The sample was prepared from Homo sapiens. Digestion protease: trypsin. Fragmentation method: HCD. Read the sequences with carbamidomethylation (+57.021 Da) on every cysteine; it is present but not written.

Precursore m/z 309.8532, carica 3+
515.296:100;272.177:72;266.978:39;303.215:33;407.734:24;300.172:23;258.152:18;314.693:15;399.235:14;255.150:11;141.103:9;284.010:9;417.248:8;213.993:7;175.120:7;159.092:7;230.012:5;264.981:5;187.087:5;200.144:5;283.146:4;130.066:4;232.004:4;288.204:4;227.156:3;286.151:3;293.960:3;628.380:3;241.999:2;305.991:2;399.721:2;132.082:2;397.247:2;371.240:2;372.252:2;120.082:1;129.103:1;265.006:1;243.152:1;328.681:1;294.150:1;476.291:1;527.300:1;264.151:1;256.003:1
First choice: LWIPDKR
Est. probability: 0.99
Elemental formula: C44H70N12O10; Precursor mass error: +4.3 ppm; Explained intensity: 64%; Backbone bonds with an ion: 5 of 6; Protein's organism: Homo sapiens
Annotation:
imm W 159.092
y1 175.120
y4^2+ 258.152
a2 272.177
b2 300.172
y2 303.215
y5^2+ 314.693
y6^2+ 407.734
y4 515.296
y5 628.380